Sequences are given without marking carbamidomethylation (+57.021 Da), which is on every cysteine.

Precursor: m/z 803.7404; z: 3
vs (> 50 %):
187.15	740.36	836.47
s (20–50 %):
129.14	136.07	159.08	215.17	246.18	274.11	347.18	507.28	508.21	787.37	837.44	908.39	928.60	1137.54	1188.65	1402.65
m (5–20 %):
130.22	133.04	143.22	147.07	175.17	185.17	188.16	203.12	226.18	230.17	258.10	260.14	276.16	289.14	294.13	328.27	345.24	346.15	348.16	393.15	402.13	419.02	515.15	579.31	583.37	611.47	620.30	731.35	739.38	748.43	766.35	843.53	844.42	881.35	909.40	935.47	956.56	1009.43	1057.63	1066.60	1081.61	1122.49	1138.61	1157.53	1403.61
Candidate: TLLVRPYITTEDVCQICAEK (confidence 0.99)
Mods: only the fixed ones
Elemental formula: C104H173N27O34S2
Error: -3.6 ppm
Backbone bonds with an ion: 15 of 19
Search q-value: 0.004
Protein: Ras and Rab interactor 2 (RIN2, Q8WYP3)
Location: 806-825
Organism: Homo sapiens
Precursor neutral mass: 2408.199 Da
Residues the ladder does not order: T1-L2, V4-R5, P6-Y7, T10-E11
Labelled peaks: y1 +K at 147.07 | y2 +E at 276.16 | y3 +A at 347.18 | y4 +C at 507.28 | y5 +I at 620.30 | y6 +Q at 748.43 | y7 +C at 908.39 | y9 +DV at 1122.49 | b2 +TL at 215.17 | b3 +L at 328.27 | b5 +VR at 583.37 | b7 +PY at 843.53 | b8 +I at 956.56 | b9 +T at 1057.63 | b12 +TED at 1402.65 | y1-H2O at 129.14 | y2-H2O at 258.10 | y6-NH3 at 731.35 | a2 at 187.15 | a8 at 928.60 | imm Y at 136.07 | y4 13C at 508.21 | b7 13C at 844.42 | y7 13C at 909.40 | b12 13C at 1403.61

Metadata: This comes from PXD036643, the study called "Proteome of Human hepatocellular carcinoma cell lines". Sample origin: Homo sapiens. Conditions of this sample: run type: fraction series; strain: HCCLM3; material: cultured cells; health: hepatocellular carcinoma; medium: DMEM with 10% fetal bovine serum; extract: whole-cell lysate tryptic peptides, high-pH reversed-phase fractionated; fraction: 5. Enzymatic digestion was performed using trypsin. Which instrument and fragmentation? Q Exactive HF and HCD. Fragment tolerance: 0.5 m/z.